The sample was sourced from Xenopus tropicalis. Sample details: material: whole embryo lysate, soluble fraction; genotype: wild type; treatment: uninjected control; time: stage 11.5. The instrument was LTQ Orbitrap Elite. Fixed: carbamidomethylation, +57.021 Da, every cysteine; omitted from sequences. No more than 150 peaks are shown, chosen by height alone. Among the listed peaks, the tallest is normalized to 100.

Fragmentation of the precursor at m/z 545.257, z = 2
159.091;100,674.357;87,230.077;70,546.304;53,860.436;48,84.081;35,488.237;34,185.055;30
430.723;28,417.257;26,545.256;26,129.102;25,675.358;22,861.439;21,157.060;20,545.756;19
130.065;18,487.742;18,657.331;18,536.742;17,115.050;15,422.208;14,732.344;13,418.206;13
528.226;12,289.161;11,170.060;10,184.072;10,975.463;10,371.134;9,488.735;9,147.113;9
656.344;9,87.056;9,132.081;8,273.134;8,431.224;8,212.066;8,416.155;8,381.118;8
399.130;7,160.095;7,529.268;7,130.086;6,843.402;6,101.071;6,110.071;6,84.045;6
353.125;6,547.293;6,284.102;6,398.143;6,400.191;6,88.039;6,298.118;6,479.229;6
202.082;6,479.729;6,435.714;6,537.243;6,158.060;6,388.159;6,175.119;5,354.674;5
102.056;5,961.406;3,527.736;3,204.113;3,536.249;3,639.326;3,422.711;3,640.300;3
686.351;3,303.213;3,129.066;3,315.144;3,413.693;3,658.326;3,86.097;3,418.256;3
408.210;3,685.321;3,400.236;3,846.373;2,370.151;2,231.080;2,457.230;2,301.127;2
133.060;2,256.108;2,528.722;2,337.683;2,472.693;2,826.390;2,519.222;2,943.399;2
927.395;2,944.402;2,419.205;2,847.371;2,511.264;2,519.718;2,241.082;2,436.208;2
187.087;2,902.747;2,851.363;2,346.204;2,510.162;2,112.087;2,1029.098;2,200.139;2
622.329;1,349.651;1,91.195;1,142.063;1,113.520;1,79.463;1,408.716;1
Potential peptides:
1) NN[Deamidated]WQENRK - 90%
2) N[Deamidated]NWQENRK - 10%
Localization is not certain.
Modified residues: deamidation on N2
Molecular formula: C45H68N16O16
Intensity explained: 66%
Cleavages seen: 6 of 7
Measured neutral mass: 1088.499 Da
Peak identities (first sequence): Imm-E-H2O at 84.045 | Imm-K-NH3 at 84.081 | a1 at 87.056 | Imm-Q at 101.071 | Imm-E at 102.056 | Imm-R-NH3 at 112.087 | y1-H2O at 129.102 | y1-NH3 at 130.086 | y1 at 147.113 | Imm-W at 159.091 | Imm-W+i at 160.095 | a2 at 202.082 | b2-H2O at 212.066 | b2 at 230.077 | b2+i at 231.080 | y2 at 303.213 | internal WQ at 315.144 | y5^2 at 337.683 | a3 at 388.159 | b3-H2O at 398.143 | b3-NH3 at 399.130 | internal ENR at 400.191 | b3 at 416.155 | y3 at 417.257 | y3+i at 418.256 | y6-NH3^2 at 422.208 | y6-NH3^2+i at 422.711 | y6^2 at 430.723 | y6^2+i at 431.224 | y7-H2O^2 at 479.229 | y7-H2O^2+i at 479.729 | y7^2 at 488.237 | y7^2+i at 488.735 | y4-NH3 at 529.268 | precursor-H2O^2 at 536.249 | precursor-NH3^2 at 536.742 | precursor-NH3^2+i at 537.243 | precursor^2 at 545.256 | precursor^2+i at 545.756 | y5-H2O at 656.344 | y5-NH3 at 657.331 | y5-NH3+i at 658.326 | y5 at 674.357 | y5+i at 675.358 | y6-NH3 at 843.402 | y6 at 860.436 | y6+i at 861.439 | b7 at 943.399 | b7+i at 944.402 | y7 at 975.463